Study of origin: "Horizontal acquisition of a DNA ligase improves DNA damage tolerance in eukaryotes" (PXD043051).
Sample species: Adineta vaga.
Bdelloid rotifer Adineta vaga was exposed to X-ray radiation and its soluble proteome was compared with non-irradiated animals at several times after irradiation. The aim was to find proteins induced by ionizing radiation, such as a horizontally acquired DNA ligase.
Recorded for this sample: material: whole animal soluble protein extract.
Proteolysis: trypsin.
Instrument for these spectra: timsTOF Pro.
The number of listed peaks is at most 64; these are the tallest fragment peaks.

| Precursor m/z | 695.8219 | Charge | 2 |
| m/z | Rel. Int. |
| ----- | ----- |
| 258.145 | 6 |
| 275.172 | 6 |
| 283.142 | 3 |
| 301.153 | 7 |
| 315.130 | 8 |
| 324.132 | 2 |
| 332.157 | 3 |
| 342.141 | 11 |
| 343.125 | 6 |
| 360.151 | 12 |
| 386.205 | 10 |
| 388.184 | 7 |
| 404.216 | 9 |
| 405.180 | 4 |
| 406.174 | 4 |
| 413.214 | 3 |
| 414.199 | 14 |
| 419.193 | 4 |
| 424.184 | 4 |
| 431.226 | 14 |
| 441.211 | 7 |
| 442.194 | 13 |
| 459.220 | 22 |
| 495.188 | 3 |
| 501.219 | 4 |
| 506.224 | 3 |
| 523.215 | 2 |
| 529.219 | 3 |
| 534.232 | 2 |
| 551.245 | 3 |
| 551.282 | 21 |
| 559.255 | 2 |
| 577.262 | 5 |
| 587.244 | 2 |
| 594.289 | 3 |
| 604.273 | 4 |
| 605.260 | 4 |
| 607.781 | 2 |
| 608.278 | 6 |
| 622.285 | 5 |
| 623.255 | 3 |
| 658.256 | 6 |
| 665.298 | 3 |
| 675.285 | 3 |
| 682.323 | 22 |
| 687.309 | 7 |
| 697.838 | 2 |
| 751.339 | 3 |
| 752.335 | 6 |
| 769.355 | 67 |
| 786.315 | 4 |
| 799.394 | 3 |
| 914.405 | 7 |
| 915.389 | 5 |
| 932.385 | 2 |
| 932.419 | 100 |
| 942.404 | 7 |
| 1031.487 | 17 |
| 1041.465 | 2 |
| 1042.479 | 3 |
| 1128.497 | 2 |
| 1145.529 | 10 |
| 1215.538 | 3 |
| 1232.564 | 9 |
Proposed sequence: ASSNVYSMFEQK (high)
Calculated monoisotopic mass: 1389.6235 Da
Explained intensity: 82%
Neutral mass: 1389.629 Da
Identified fragments: y2-NH3 (258.145), y2 (275.172), internal-SNV-H2O (283.142), internal-SNV (301.153), a4 (332.157), b4-H2O (342.141), b4-NH3 (343.125), b4 (360.151), y3-H2O (386.205), internal-SSNV (388.184), y3 (404.216), internal-FEQ (405.180), a5 (431.226), b5-H2O (441.211), b5-NH3 (442.194), b5 (459.220), internal-SMFE (495.188), y4 (551.282), a6 (594.289), b6-H2O (604.273), b6-NH3 (605.260), y10-H2O(2+) (607.781), y10-NH3(2+) (608.278), b6 (622.285), y5-NH3 (665.298), y5 (682.323), prec-NH3(2+) (687.309), y6-H2O (751.339), y6-NH3 (752.335), y6 (769.355), y7-H2O (914.405), y7-NH3 (915.389), y7 (932.419), y8 (1031.487), y9-NH3 (1128.497), y9 (1145.529), y10-NH3 (1215.538), y10 (1232.564)